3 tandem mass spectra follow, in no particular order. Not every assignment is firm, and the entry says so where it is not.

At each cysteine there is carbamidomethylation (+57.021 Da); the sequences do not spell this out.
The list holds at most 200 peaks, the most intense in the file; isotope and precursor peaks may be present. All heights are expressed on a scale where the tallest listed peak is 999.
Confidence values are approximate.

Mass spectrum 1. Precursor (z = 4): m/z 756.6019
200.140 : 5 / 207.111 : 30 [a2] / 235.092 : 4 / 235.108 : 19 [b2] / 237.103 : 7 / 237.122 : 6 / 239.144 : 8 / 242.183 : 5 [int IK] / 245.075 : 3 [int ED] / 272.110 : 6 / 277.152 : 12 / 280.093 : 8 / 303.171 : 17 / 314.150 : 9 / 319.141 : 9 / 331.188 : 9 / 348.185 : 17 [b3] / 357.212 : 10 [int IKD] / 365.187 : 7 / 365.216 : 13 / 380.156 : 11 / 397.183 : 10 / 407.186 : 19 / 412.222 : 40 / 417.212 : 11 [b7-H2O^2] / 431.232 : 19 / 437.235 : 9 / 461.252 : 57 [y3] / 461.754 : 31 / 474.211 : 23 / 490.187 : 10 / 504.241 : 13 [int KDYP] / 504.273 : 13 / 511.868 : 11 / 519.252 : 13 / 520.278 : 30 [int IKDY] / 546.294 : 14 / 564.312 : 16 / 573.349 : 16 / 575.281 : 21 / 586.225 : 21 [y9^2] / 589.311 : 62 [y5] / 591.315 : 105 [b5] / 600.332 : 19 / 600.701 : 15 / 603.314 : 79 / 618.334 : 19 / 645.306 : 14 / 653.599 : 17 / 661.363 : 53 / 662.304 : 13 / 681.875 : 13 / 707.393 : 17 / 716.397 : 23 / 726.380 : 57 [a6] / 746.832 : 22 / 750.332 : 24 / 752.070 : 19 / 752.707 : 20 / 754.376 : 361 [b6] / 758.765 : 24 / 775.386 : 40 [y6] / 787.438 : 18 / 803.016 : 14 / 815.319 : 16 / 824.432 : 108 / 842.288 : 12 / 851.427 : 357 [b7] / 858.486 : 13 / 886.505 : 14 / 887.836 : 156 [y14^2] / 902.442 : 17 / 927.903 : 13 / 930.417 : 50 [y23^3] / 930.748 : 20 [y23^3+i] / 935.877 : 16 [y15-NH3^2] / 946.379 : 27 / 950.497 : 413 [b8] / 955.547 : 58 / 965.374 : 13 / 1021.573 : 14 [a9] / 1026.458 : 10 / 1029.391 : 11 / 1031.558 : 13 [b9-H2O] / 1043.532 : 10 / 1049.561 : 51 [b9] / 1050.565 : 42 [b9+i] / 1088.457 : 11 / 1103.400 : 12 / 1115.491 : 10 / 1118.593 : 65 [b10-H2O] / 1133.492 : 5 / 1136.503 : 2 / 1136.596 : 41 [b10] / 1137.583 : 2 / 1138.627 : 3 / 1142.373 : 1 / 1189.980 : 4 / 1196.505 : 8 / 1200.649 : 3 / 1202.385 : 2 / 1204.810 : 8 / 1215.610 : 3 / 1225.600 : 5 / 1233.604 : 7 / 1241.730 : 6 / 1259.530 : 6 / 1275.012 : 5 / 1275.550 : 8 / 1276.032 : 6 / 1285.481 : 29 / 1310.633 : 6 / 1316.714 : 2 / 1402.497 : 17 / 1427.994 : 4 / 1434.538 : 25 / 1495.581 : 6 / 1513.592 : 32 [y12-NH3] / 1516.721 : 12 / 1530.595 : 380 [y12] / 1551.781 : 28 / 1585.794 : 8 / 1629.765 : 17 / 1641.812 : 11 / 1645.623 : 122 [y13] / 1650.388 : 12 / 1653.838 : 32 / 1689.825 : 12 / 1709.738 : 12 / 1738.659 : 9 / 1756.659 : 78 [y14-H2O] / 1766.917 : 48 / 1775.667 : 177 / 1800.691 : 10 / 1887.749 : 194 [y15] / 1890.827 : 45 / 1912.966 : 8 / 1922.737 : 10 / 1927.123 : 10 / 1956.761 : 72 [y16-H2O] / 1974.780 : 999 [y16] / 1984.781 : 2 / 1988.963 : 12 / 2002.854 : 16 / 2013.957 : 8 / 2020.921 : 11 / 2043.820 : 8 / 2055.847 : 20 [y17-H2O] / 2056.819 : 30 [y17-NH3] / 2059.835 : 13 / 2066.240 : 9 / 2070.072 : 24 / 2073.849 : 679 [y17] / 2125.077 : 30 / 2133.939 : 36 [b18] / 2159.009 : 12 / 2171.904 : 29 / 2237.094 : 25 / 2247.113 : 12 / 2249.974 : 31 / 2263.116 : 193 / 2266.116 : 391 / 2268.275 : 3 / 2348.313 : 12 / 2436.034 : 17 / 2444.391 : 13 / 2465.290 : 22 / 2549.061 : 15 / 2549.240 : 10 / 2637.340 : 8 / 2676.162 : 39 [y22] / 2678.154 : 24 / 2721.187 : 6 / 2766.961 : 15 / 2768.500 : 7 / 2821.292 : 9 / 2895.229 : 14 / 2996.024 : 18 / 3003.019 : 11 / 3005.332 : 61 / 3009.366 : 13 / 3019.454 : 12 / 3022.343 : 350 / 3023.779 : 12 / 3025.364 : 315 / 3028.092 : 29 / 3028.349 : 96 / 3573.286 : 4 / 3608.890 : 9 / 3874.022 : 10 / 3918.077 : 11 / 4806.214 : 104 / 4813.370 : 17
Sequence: SFIKDYPVVSIEDPFDQDDWGAWQK + a potassium ion in place of a proton (+37.956 Da) (site open)
Est. probability: 0.90
Alternative assignments: none
Neutral mass: 3022.378 Da

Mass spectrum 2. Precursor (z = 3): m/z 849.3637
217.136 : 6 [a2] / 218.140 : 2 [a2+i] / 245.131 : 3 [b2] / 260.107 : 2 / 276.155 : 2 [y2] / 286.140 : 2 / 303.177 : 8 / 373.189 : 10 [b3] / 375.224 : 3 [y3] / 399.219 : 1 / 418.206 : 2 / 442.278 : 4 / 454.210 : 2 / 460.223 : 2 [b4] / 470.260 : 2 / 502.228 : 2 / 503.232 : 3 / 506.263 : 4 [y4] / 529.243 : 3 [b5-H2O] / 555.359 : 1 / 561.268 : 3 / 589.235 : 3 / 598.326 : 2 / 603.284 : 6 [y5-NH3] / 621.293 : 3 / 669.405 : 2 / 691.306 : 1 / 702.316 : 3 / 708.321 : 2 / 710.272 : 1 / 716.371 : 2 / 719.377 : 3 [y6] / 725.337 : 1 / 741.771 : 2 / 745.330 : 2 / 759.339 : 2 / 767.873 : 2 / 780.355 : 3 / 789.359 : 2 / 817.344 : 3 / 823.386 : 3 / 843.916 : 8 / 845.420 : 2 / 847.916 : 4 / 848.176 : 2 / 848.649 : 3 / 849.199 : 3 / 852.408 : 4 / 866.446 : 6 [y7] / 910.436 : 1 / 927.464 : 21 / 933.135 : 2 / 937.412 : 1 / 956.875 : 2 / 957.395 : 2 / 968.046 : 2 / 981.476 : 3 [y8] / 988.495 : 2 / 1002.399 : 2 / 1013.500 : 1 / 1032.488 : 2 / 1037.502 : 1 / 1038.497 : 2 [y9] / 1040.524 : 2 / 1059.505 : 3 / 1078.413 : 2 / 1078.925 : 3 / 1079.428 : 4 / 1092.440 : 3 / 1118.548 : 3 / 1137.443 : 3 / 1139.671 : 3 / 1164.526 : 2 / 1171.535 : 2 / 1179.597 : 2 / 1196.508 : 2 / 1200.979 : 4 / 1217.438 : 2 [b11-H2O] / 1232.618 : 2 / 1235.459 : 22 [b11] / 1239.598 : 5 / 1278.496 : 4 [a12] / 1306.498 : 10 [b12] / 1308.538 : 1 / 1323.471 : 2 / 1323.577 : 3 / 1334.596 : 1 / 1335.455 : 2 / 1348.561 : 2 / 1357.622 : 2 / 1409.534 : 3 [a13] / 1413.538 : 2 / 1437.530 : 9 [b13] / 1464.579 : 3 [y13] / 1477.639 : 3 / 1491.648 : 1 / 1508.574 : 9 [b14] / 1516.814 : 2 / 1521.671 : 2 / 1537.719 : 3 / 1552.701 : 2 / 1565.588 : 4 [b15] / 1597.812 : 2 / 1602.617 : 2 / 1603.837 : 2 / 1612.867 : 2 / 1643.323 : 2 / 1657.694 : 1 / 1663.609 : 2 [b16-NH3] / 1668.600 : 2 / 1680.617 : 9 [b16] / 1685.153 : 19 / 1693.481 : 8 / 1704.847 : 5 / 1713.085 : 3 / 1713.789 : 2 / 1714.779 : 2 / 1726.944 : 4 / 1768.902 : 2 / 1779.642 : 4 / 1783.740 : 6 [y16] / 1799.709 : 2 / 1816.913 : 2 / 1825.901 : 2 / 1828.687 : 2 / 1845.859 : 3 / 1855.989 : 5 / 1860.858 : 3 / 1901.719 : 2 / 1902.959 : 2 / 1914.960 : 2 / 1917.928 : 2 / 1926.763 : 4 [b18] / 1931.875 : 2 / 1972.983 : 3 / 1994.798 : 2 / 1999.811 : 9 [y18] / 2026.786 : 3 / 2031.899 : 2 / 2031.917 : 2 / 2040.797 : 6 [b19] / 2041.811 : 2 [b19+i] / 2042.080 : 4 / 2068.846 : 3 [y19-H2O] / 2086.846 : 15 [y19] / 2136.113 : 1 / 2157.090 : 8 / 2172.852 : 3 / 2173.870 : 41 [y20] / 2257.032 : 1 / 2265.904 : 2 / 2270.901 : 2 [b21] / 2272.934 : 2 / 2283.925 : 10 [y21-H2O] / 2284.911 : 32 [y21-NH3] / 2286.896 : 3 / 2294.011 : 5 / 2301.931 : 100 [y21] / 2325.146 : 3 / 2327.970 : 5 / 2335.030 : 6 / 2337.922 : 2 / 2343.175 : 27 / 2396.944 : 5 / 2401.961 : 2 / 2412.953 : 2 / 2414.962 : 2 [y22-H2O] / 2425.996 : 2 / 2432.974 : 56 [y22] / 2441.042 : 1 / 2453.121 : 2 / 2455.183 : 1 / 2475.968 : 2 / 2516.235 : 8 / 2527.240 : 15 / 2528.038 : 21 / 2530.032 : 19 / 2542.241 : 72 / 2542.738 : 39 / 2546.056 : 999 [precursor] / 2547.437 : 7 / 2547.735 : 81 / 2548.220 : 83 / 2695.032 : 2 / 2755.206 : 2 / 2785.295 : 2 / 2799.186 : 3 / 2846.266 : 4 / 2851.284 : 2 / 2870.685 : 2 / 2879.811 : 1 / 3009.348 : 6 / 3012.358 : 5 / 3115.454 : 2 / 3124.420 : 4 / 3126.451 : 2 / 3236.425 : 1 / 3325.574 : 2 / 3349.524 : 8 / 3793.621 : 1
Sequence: IMQSSSEVGYDAMAGDFVNMVEK with a calcium ion in place of two protons (+37.947 Da) (unlocalised)
Est. probability: 0.40
Alternative assignments: none
Neutral mass: 2545.069 Da

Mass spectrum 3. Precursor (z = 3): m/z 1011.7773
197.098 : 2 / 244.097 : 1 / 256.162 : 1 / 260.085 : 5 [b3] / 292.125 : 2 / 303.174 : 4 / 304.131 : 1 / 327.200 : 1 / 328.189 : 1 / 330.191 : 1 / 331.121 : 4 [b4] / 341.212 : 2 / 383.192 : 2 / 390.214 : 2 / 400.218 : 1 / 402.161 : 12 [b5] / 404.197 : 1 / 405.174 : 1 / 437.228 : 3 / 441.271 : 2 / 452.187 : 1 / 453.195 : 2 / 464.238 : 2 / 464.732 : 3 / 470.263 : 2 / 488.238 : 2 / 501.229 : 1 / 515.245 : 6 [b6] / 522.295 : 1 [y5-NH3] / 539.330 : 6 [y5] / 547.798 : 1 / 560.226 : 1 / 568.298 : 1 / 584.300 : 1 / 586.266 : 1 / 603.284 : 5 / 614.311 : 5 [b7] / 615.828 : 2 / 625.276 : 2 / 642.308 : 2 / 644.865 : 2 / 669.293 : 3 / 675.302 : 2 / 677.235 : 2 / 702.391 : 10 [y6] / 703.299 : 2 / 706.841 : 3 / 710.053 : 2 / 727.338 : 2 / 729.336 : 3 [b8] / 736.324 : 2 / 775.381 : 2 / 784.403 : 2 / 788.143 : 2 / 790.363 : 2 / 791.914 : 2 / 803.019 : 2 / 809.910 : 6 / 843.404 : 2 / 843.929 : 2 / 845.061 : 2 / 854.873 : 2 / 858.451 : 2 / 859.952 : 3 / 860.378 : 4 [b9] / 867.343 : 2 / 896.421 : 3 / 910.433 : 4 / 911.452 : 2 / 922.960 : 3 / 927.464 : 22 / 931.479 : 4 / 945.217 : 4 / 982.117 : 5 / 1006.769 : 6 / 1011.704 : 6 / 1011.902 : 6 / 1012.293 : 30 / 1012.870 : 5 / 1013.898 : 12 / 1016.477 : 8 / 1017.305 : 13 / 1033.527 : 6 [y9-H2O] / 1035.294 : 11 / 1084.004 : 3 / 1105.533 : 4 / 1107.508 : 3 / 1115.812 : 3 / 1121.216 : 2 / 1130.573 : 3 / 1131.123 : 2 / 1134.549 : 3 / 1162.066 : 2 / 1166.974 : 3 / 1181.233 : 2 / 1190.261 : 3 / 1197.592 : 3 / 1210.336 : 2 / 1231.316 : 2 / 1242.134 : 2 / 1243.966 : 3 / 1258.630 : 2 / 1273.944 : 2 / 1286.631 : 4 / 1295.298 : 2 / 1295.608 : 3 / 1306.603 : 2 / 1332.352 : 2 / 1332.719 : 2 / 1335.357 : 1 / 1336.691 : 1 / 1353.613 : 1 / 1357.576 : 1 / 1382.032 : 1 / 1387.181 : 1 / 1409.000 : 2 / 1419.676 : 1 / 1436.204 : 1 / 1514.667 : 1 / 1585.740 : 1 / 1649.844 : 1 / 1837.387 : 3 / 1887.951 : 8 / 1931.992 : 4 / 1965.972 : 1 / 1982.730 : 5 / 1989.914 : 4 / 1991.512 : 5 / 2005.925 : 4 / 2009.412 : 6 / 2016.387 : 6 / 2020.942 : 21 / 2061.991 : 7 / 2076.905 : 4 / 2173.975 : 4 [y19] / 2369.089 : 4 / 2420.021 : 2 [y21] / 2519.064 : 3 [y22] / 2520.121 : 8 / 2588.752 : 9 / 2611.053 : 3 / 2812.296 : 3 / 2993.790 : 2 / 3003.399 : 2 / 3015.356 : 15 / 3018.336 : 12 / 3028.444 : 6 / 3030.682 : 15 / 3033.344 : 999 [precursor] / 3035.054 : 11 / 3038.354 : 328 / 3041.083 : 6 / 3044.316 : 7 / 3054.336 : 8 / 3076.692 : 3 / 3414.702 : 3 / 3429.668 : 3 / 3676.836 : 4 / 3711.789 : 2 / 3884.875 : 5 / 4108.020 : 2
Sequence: SGDAAIVDMVPGKPMCVESFSDYPPLGR and a calcium ion in place of two protons (+37.947 Da), position not fixed by the fragments
Est. probability: 0.40
Alternative assignments: none
Neutral mass: 3032.310 Da

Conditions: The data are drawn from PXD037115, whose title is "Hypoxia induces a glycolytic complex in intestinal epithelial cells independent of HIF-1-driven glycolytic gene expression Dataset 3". Sample origin: Homo sapiens. The study asks how hypoxia promotes glycolysis beyond HIF-1-driven transcription of glycolytic enzymes. Rate-limiting glycolytic enzymes were immunoprecipitated from Caco-2 intestinal epithelial cells kept in normoxia or hypoxia (1% O2), and their interactomes were analysed by mass spectrometry. Digested with trypsin. Acquisition instrument: Q Exactive. Where isotope peaks gave a fragment's charge, it was converted to its singly charged m/z.